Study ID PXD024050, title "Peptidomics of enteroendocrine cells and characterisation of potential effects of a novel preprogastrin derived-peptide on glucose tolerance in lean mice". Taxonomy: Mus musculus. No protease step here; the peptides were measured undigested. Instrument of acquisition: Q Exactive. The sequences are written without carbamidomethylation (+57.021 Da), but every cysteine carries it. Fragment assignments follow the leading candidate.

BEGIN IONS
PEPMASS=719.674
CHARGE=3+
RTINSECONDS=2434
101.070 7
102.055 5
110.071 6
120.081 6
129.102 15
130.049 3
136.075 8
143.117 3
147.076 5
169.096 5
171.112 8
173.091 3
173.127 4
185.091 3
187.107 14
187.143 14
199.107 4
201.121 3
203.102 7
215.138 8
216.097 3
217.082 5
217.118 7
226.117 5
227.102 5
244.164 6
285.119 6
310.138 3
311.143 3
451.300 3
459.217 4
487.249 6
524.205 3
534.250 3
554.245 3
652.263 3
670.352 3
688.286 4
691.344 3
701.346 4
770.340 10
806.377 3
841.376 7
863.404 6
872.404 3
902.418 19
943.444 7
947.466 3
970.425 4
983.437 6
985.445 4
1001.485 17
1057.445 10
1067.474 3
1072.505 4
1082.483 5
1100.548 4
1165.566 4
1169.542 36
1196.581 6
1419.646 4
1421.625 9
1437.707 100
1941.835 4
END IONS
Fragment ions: imm Q = 101.07; imm E = 102.06; imm H = 110.07; y1-H2O = 130.05; a2 = 187.14; b2 = 215.14; y2 = 285.12; y4-NH3 = 524.21; y5-NH3 = 652.26; y6 = 770.34; y7 = 841.38; b8 = 902.42; y8 = 970.43; b9 = 1001.49; y9 = 1057.45; b10 = 1100.55
Call: TIETRDGEVVSEATQQQHE (0.90)
Modifications: none; Chemical formula: C87H141N27O37; Monoisotopic mass: 2155.9982 Da; Intensity explained: 26%; Bonds covered: 8 of 18; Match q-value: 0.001; Order taken from the database: T1-I2, E3-E8, T14-Q17, H18-E19